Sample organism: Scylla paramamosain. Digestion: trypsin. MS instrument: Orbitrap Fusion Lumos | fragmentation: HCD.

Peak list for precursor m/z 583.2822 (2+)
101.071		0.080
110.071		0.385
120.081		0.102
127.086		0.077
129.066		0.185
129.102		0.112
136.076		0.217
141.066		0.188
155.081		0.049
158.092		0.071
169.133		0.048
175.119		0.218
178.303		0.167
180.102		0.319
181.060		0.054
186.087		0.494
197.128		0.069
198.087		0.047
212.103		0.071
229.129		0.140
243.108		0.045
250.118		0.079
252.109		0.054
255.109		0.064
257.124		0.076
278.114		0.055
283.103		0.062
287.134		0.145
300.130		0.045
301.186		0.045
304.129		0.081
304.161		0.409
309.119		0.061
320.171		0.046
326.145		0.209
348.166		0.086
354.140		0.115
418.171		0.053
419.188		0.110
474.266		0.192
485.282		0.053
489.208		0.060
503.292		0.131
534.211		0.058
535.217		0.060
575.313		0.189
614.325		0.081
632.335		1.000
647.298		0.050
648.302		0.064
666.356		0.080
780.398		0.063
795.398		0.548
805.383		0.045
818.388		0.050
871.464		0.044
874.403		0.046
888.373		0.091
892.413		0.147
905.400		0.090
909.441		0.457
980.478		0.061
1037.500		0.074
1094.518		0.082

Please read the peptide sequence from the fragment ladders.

The neutral mass is 1164.550 Da for the 2+ precursor at m/z 583.2822.

In the y series, reading runs from the C-terminus and begins at water plus a proton (19.018):
y2 304.161: +285.143 = a gap that may be E + R, or V + W (this step gives no order)
y4 474.266: +170.105 = a gap that may be A + V, or G + L/I (this step gives no order)
y5 575.313: +101.047 = T
y6 632.335: +57.022 = G
y7 795.398: +163.063 = Y
y8 909.441: +114.043 = N
y9 980.478: +71.037 = A
y10 1037.500: +57.022 = G
y11 1094.518: +57.018 = G
Difference between MH+ and the last y ion: 71.04 = A

Start at 1.007 (a proton) and follow the b series from the N-terminus:
b? 129.066: +128.059 = a gap that may be Q, or A + G (this step gives no order)
b? 186.087: +57.021 = G
b? 257.124: +71.037 = A

Putting the steps together: AGGANYGT(170.105 Da)(285.143 Da). This is not a full sequence.

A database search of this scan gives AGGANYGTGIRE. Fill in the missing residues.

170.105 = GI (calculated 170.106)
285.143 = RE (calculated 285.144)
Peptide mass: 1164.552 Da (calculated).

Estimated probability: 0.99
Assigned peaks: 632.335: y(6), 795.398: y(7), 186.087: b(3), 909.441: y(8), 304.161: y(2), 136.076: Y immonium, 474.266: y(4), 575.313: y(5), 129.066: b(2), 892.413: y(8)-NH3, 287.134: y(2)-NH3, 229.129: a(4), 354.140: b(5)-NH3, 1094.518: y(11), 614.325: y(6)-H2O, 101.071: a(2), 250.118: int(NY-CO), 257.124: b(4), 1037.500: y(10), 158.092: a(3), 980.478: y(9), 278.114: int(NY), 300.130: int(GGAN), 243.108: int(GAN)